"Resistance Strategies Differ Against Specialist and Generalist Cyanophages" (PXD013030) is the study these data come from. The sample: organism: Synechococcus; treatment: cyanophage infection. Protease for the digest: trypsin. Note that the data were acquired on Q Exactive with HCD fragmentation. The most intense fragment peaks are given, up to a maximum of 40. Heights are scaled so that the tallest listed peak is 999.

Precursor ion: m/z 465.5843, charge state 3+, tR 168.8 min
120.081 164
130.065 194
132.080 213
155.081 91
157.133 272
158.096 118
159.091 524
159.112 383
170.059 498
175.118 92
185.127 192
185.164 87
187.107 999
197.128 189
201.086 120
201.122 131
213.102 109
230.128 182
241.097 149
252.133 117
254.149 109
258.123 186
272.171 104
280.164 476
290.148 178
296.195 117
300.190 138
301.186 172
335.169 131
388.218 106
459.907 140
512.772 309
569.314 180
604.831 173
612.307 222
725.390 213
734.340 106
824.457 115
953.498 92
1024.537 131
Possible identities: not identified
Observed mass: 1393.731 Da